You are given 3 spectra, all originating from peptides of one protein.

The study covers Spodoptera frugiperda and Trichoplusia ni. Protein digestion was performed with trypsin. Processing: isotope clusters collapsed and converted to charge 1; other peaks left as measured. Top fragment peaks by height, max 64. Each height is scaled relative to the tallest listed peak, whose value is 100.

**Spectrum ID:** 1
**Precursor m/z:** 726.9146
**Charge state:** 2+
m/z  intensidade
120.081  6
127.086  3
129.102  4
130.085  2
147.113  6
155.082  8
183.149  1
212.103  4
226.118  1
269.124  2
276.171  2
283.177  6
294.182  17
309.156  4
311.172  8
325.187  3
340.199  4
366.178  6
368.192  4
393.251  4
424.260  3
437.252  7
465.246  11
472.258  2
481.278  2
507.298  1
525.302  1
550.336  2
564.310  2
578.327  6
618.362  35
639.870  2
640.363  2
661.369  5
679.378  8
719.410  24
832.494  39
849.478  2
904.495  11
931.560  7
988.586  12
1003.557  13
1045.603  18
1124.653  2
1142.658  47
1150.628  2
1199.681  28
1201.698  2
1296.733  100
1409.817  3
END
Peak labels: 120.081 imm. F; 127.086 int(PG-CO); 129.102 a1; 130.085 y1-NH3; 147.113 y1; 155.082 int(PG); 212.103 int(GPG); 226.118 int(PGA); 269.124 int(GPGG); 276.171 y2-H2O; 283.177 a3; 294.182 y2; 309.156 int(PGPG); 311.172 b3; 325.187 int(PGAV); 366.178 int(PGPGG); 393.251 y3; 424.260 int(PGGVL); 437.252 a5; 465.246 b5; 472.258 int(PGAVF); 525.302 int(PGGVLT); 618.362 y6; 639.870 y14-H2O 2+; 640.363 y14-NH3 2+; 719.410 y7; 832.494 y8; 931.560 y9; 988.586 y10; 1045.603 y11; 1124.653 y12-H2O; 1142.658 y12; 1199.681 y13; 1296.733 y14
Match: (carb)-LPGPGGVLTPGAVFK (very likely, 90%)

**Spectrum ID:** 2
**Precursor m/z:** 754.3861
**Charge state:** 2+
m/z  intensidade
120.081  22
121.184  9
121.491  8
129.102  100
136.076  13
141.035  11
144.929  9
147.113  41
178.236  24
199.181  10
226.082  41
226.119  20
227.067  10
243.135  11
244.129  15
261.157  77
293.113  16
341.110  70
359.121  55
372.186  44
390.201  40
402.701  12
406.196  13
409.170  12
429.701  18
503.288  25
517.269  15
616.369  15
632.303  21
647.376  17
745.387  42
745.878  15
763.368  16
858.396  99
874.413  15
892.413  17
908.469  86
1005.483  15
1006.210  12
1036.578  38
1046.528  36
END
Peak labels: 129.102 y1-H2O; 136.076 imm. Y; 147.113 y1; 226.082 b2-H2O; 227.067 b2-NH3; 243.135 int(EI); 244.129 y2-NH3; 261.157 y2; 293.113 int(YE); 341.110 b3-H2O; 359.121 b3; 372.186 y3-H2O; 390.201 y3; 406.196 int(YEI); 503.288 y4; 616.369 y5; 745.387 p-H2O 2+; 745.878 p-NH3 2+; 763.368 b6; 892.413 b7; 908.469 y7; 1005.483 b8; 1036.578 y8
Match: ENDLKYEIIENK (near certain, 99%)

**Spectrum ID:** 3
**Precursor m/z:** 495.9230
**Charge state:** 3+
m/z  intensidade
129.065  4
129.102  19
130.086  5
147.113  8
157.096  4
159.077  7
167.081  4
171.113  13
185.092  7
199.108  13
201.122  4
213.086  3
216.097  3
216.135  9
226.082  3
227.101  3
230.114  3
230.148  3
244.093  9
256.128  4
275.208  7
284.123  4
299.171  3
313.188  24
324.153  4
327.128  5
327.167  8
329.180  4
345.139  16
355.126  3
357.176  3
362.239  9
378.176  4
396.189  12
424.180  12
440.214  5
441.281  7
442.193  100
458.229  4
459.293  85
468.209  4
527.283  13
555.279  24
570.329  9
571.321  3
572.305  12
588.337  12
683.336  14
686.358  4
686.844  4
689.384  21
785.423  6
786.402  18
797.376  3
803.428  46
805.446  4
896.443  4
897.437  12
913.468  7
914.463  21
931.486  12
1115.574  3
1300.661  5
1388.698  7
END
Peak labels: 129.065 int(GA); 129.102 y1-H2O; 130.086 y1-NH3; 147.113 y1; 157.096 int(PS-CO); 159.077 int(TG); 167.081 int(PS-H2O); 171.113 a2; 185.092 int(PS); 199.108 b2; 216.097 int(NT); 216.135 int(SK); 227.101 int(EP); 230.114 int(TGA); 230.148 y4 2+; 244.093 int(GAD); 256.128 b3; 275.208 y2; 299.171 a4; 313.188 int(PSK); 327.128 int(NTE-H2O); 327.167 b4; 345.139 int(NTE); 357.176 int(DIQ); 362.239 y3; 424.180 b5-H2O; 441.281 y4-H2O; 442.193 b5; 459.293 y4; 527.283 a6; 555.279 b6; 570.329 y5-H2O; 588.337 y5; 683.336 b7; 689.384 y6; 785.423 y7-H2O; 786.402 y7-NH3; 797.376 b8; 803.428 y7; 913.468 y8-H2O; 914.463 y8-NH3; 931.486 y8; 1388.698 y13
Match: PTGADIQNTEPSKK (near certain, 99%)

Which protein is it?
Saccharopine dehydrogenase-like oxidoreductase (LOC113496382, A0A7E5VSQ4, Trichoplusia ni).

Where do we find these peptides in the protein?
PTGADIQNTEPSKK (341-354), LPGPGGVLTPGAVFK (387-401), ENDLKYEIIENK (411-422).

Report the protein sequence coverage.
covered=41; length=422 residues; coverage=10%